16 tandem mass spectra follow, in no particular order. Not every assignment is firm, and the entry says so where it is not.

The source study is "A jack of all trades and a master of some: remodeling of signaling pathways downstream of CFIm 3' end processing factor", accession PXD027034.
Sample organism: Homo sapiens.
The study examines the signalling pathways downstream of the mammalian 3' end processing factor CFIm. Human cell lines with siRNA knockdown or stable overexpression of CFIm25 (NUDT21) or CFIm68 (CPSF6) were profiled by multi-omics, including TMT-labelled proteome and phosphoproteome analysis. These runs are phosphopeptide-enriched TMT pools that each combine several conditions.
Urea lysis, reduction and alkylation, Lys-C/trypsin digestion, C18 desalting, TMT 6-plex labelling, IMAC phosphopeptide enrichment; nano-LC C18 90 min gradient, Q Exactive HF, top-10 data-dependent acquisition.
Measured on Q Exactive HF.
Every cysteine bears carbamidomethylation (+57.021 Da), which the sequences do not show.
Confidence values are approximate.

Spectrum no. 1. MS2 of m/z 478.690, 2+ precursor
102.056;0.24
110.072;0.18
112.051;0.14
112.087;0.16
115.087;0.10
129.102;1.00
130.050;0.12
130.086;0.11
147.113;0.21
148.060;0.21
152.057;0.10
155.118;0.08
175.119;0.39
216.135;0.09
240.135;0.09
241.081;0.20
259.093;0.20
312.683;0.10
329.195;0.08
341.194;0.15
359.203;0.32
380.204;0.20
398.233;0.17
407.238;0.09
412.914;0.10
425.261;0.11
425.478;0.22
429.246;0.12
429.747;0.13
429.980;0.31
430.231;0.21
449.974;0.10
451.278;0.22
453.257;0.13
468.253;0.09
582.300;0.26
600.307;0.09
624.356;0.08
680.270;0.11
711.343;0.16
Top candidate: unassigned
Neutral mass: 955.365 Da

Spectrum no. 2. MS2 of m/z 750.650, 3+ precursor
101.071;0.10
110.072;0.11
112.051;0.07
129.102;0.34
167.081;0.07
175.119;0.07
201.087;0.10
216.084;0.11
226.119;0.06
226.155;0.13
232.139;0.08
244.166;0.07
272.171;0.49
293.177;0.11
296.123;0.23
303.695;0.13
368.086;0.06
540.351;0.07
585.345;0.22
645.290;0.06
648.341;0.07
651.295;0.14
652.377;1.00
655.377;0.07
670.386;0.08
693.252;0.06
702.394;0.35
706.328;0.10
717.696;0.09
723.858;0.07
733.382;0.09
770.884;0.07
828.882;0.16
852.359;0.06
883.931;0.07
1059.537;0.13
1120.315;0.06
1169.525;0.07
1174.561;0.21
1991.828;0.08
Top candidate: unidentified
Neutral mass: 2248.928 Da

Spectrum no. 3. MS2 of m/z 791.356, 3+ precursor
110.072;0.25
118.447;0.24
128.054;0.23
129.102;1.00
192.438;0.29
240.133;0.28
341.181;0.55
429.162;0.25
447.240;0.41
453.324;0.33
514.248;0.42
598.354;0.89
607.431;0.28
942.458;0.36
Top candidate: not identified
Neutral mass: 2371.046 Da

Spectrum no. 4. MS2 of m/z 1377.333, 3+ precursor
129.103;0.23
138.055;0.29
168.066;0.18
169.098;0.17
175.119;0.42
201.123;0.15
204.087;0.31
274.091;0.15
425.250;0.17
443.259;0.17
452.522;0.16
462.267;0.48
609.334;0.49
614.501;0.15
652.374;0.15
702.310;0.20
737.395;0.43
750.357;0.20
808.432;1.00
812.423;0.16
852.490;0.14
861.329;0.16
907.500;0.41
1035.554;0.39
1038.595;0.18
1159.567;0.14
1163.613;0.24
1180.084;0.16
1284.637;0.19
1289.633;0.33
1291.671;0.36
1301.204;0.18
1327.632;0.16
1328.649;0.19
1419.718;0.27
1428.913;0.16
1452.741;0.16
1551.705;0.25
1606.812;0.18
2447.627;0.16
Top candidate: none found
Neutral mass: 4128.977 Da

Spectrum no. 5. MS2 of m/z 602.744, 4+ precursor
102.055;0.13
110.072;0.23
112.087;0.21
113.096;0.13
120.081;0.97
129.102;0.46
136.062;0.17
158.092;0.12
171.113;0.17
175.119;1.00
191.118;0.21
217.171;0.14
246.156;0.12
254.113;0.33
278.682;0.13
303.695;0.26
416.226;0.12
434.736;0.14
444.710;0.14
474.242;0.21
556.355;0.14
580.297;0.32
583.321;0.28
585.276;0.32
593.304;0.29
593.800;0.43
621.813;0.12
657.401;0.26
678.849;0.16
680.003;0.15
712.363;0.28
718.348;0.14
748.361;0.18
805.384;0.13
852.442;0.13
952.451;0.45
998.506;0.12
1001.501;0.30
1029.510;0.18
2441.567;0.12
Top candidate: not identified
Neutral mass: 2406.947 Da

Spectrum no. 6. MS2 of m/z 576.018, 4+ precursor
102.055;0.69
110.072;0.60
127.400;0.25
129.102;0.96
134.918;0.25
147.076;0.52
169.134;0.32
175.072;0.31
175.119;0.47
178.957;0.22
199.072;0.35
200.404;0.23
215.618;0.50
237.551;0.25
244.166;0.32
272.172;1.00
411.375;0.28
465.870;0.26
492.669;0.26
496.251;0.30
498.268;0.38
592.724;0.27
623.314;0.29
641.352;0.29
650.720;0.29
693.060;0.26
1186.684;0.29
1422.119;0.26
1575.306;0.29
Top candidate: unidentified
Neutral mass: 2300.043 Da

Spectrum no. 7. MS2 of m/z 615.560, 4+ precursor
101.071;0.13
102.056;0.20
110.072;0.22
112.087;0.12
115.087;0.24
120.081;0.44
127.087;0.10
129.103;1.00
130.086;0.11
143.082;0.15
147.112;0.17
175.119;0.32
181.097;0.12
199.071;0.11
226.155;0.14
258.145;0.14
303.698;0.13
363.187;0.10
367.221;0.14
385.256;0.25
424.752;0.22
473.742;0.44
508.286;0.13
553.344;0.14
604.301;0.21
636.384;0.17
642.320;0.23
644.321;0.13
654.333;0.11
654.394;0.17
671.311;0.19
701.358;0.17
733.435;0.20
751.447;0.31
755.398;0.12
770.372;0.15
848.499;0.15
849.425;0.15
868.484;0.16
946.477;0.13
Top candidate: unassigned
Neutral mass: 2458.211 Da

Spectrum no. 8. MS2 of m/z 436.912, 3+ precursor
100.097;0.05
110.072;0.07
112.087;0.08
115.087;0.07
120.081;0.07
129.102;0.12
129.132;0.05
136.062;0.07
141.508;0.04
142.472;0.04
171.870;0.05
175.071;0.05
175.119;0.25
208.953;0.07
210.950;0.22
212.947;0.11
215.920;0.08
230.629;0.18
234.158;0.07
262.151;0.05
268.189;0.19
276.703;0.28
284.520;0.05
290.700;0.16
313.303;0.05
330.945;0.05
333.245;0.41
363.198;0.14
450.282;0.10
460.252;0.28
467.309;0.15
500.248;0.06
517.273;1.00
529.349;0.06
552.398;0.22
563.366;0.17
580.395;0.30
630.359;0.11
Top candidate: no confident match
Neutral mass: 1307.714 Da

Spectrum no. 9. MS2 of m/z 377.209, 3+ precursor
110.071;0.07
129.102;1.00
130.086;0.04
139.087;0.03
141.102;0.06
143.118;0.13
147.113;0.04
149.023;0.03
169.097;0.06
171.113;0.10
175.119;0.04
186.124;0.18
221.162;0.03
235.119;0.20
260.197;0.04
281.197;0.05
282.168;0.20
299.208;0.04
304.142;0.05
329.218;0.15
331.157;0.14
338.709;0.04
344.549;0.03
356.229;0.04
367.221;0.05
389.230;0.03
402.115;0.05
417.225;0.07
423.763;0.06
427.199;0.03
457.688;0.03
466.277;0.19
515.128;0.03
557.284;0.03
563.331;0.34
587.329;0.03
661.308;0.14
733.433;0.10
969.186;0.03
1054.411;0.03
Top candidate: GKIGLPHS[+79.9663]IK [very high]
Mods: phosphorylation on S8
Explained intensity: 89%
Neutral mass: 1128.605 Da
What each peak is:
110.071;0.07 H immonium
129.102;1.00 y1-H2O+
130.086;0.04 y1-NH3+
139.087;0.03 none
141.102;0.06 b3-H2O++
143.118;0.13 internal IG-CO
147.113;0.04 y1+
149.023;0.03 none
169.097;0.06 b2-NH3+
171.113;0.10 internal IG
175.119;0.04 none
186.124;0.18 b2+
221.162;0.03 none
235.119;0.20 internal PH
260.197;0.04 y2+
281.197;0.05 b3-H2O+
282.168;0.20 y5-H3PO4++
299.208;0.04 b3+
304.142;0.05 none
329.218;0.15 y3-H3PO4+
331.157;0.14 y5++
338.709;0.04 y6-H3PO4++
344.549;0.03 p-H3PO4+++
356.229;0.04 b4+
367.221;0.05 y7-H3PO4++
389.230;0.03 none
402.115;0.05 internal PHS[+79.9663]
417.225;0.07 none
423.763;0.06 y8-H3PO4++
427.199;0.03 y3+
457.688;0.03 none
466.277;0.19 y4-H3PO4+
515.128;0.03 none
557.284;0.03 none
563.331;0.34 y5-H3PO4+
587.329;0.03 none
661.308;0.14 y5+
733.433;0.10 y7-H3PO4+
969.186;0.03 none
1054.411;0.03 none

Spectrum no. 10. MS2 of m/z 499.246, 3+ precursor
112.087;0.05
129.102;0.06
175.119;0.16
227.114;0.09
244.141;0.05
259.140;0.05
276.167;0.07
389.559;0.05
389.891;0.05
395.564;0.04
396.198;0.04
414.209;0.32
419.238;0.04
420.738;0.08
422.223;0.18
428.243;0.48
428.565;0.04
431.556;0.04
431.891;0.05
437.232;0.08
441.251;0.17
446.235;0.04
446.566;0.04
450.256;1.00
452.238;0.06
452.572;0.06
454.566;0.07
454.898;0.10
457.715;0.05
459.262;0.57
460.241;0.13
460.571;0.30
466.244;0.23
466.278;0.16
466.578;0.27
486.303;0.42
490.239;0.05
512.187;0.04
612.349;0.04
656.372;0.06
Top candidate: none found
Neutral mass: 1494.716 Da

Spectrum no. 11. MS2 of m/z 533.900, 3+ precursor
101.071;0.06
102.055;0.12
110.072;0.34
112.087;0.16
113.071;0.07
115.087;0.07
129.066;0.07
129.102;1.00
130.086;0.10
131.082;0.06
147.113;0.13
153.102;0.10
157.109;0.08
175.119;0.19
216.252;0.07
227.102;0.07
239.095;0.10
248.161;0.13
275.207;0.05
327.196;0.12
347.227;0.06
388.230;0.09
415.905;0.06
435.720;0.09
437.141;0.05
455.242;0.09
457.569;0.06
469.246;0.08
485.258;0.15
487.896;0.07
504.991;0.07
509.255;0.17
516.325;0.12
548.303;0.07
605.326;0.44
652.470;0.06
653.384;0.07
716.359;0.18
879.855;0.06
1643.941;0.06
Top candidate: unassigned
Neutral mass: 1598.678 Da

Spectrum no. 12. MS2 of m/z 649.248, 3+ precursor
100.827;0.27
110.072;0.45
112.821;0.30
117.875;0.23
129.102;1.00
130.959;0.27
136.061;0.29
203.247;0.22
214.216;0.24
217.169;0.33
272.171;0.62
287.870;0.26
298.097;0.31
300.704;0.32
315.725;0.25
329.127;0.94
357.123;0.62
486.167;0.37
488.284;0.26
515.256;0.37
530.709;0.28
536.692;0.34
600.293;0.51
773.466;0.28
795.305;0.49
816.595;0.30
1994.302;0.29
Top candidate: none found
Neutral mass: 1944.722 Da

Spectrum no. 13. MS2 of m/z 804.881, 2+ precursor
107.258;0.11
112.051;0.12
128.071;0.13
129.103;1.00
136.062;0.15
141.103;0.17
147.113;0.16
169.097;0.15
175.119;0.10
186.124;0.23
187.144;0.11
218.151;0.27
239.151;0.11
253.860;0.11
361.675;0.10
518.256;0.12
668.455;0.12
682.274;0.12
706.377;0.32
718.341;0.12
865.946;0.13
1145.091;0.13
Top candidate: unknown
Neutral mass: 1607.747 Da

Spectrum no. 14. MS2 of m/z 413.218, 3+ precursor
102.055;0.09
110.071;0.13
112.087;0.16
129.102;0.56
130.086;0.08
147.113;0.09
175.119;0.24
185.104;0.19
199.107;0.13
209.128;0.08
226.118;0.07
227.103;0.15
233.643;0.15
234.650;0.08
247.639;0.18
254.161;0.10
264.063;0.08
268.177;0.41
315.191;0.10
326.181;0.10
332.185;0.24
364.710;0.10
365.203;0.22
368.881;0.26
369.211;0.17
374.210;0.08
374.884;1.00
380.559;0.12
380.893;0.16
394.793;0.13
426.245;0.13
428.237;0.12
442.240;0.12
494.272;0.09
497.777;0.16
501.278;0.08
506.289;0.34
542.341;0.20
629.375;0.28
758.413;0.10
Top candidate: unassigned
Neutral mass: 1236.632 Da

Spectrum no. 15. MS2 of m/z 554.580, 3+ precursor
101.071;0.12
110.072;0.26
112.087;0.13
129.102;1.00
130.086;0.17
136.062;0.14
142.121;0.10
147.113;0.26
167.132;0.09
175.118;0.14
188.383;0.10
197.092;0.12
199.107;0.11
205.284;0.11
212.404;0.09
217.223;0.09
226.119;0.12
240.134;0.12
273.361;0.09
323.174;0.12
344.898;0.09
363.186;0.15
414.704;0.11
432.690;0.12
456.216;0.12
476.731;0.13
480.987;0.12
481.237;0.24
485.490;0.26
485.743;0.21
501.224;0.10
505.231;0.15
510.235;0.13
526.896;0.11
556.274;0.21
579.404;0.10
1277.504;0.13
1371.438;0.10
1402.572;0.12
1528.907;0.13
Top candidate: unknown
Neutral mass: 1660.718 Da

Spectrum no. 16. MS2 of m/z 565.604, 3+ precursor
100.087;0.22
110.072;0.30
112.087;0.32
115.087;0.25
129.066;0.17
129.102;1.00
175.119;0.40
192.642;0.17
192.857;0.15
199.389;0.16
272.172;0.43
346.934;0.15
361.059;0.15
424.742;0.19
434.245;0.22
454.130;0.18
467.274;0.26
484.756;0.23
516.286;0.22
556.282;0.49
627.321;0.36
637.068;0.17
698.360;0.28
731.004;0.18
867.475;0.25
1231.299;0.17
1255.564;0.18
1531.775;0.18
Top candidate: unknown
Neutral mass: 1693.790 Da